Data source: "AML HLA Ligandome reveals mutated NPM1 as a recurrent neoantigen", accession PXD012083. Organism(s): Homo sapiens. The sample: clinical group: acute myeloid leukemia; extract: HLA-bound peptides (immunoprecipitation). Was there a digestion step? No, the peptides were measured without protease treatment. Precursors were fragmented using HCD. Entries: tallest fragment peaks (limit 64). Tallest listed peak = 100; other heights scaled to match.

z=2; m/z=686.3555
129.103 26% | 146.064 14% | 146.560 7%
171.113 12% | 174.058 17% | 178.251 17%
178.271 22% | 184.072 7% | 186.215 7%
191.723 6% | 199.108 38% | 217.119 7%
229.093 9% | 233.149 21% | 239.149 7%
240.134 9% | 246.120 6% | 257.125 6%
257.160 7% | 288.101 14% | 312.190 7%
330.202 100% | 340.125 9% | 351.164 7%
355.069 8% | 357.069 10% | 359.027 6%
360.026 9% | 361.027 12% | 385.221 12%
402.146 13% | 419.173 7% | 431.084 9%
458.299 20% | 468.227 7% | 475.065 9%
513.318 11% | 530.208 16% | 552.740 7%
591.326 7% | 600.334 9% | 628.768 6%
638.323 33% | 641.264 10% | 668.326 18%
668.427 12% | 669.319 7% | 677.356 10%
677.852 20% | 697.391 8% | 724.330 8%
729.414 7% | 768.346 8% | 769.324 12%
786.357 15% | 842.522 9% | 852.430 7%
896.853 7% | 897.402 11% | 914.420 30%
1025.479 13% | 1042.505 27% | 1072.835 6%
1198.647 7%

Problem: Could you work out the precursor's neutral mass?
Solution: Evaluating 2 × (m/z − 1.00728) gives 1370.696 Da.

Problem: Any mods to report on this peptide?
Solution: Yes. To report: acetylation on the N-terminus.

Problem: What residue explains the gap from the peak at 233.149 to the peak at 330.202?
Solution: Taking the difference yields 97.053, in agreement with proline (P), residue mass 97.053.

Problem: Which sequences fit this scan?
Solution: (+42.01)-MNNQKQQKPTL
Confidence in the match: 99%
Lower-ranked matches: none close

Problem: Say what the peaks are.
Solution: 233.149: y2, 330.202: y3, 458.299: y4, 842.522: y7, 1198.647: y10, 174.058: b1, 288.101: b2, 402.146: b3, 530.208: b4, 786.357: b6, 914.420: b7, 1042.505: b8, 312.190: y3-H2O, 697.391: y6-NH3, 591.326: y10-NH3++, 641.264: b5-NH3, 768.346: b6-H2O, 769.324: b6-NH3, 897.402: b7-NH3, 1025.479: b8-NH3, 146.064: a1, 677.356: precursor-H2O++, 677.852: precursor-NH3++, 171.113: internal PT-CO, 199.108: internal PT, 229.093: internal NN, 257.125: internal QQ, 257.160: internal QK, 385.221: internal QKQ, 513.318: internal KQQK

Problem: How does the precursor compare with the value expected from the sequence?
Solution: The m/z calculates to 686.3561, so the error is -0.9 ppm.